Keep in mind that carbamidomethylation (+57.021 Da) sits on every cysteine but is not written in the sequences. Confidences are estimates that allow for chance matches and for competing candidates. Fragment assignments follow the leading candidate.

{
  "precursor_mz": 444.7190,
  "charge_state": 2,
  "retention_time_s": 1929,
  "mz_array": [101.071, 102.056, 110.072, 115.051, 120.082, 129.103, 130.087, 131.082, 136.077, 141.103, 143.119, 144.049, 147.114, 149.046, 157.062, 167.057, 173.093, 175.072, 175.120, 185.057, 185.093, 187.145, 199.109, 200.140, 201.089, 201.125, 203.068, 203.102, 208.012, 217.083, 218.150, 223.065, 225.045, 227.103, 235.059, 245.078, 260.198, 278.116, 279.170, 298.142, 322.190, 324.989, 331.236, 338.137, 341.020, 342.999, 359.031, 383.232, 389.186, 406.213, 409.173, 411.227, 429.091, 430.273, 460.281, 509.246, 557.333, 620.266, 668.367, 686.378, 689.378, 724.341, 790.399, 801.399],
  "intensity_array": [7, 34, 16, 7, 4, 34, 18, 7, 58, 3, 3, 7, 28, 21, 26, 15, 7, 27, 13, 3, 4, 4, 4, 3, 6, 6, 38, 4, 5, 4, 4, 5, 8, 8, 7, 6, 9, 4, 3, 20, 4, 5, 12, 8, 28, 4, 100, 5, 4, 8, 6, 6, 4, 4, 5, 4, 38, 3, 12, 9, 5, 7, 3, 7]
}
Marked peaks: 147.114 -> y1 +K; 260.198 -> y2 +L; 331.236 -> y3 +A; 460.281 -> y4 +E; 557.333 -> y5 +P; 279.170 -> y5²⁺; 686.378 -> y6 +E; 801.399 -> y7 +D; 203.068 -> b2 +SD; 129.103 -> y1-H2O; 130.087 -> y1-NH3; 668.367 -> y6-H2O; 185.057 -> b2-H2O; 175.072 -> a2; 298.142 -> internal PEA; 411.227 -> internal PEAL; 102.056 -> E immonium
Match: SDEPEALK
P(correct): 0.90
Formula: C37H61N9O16
Monoisotopic mass: 887.4236 Da
Precursor mass error: -0.2 ppm
Matched intensity: 39%
Bonds covered: 7 of 7
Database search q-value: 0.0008
Protein: Aspartate--tRNA ligase, cytoplasmic (A0A8R2M3E1)
Protein's organism: Bombyx mori
Observed mass: 887.423 Da
Order taken from the database: none

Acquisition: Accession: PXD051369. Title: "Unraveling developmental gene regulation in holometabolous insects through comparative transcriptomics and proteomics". The sample derives from Bombyx mori. Experimental condition: material: whole animal; time: egg, freshly laid (white); stage: egg. Digested with trypsin. These are HCD spectra acquired on Orbitrap Exploris 480.